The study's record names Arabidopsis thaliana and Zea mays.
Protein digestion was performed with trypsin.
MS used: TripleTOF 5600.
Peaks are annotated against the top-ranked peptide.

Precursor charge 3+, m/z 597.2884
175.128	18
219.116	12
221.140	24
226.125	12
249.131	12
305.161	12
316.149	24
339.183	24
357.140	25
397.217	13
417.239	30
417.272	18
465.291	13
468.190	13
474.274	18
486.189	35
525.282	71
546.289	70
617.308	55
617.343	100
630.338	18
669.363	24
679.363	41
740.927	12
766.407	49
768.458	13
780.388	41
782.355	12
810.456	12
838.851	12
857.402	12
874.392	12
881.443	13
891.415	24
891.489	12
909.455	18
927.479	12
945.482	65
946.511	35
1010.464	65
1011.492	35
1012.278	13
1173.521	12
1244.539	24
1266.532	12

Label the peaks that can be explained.
  219.116 b4-NH3++
  339.183 b3-H2O
  357.140 PGSD internal
  417.239 y3
  486.189 PGSDE internal
  525.282 b5
  546.289 y4
  617.308 y5
  679.363 b7
  766.407 b8
  780.388 y6
  881.443 b9
  891.415 y7-H2O
  909.455 y7
  1010.464 b10
  1173.521 b11
  1244.539 b12

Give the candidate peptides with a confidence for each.
KPMPAPGSDEYAELER - very high

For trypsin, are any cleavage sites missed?
Missed cleavages: none.